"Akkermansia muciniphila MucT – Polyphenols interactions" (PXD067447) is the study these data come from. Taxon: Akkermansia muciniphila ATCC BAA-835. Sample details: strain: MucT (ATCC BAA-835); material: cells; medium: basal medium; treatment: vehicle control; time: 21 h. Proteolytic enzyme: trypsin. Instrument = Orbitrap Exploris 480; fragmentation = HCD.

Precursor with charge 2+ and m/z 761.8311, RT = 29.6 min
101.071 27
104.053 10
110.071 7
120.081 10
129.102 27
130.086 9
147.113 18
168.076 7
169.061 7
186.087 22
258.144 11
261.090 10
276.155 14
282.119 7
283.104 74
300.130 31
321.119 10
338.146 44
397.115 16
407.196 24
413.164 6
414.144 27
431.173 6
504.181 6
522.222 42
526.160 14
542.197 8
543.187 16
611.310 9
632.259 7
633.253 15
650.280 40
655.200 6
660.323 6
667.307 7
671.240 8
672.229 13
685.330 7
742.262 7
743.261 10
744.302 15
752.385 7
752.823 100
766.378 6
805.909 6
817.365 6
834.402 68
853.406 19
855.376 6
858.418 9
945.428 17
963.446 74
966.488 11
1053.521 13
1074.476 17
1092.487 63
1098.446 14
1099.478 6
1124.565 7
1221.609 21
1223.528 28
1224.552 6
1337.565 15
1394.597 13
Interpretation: QGNMEEALQDMEK
Match probability: 99%
Not ruled out: none
Monoisotopic mass: 1521.6439 Da; Intensity explained: 75%; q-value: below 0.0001; Species: Akkermansia muciniphila; Precursor neutral mass: 1521.648 Da; Order not shown by the fragments: A7-L8
Ion assignments:
ion	m/z
p-H2O^2	752.82
y8	963.45
b3-NH3	283.10
y7	834.40
y9	1092.49
y4	522.22
y5	650.28
b3	300.13
y10	1223.53
a1	101.07
b4-NH3	414.14
y1-H2O	129.10
y3	407.20
b2	186.09
y1	147.11
y8-H2O	945.43
y9-H2O	1074.48
b5-NH3	543.19
y11	1337.57
y5-NH3	633.25
b10-H2O	1098.45
y2	276.16
y12	1394.60
b6-NH3	672.23
y2-H2O	258.14
b7-NH3	743.26
immonium M	104.05
internal-ME	261.09
y1-NH3	130.09
b6-H2O	671.24
b5-H2O	542.20
b2-H2O	168.08
b2-NH3	169.06
b3-H2O	282.12
b4	431.17
b4-H2O	413.16